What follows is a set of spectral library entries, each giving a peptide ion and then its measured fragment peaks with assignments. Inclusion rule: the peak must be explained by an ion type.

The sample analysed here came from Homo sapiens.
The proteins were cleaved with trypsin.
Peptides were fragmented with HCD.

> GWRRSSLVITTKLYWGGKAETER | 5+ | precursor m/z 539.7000
136.076 17 imm. Y
159.092 22 imm. W
175.119 17 y1
405.208 23 y3
424.219 25 y8(2+)
471.769 48 b8(2+)
508.741 16 y9-NH3(2+)
517.257 100 y9(2+)
528.313 21 b9(2+)
534.257 19 y4
536.094 15 precursor-H2O(5+)
536.291 18 precursor-NH3(5+)
578.834 18 b10(2+)
598.785 83 y10(2+)
605.292 76 y5
620.353 22 b11-H2O(2+)
629.358 43 b11(2+)
655.339 15 y11(2+)
693.405 74 b12(2+)
847.425 68 y8
1033.512 15 y9
ID confidence: very likely, 90%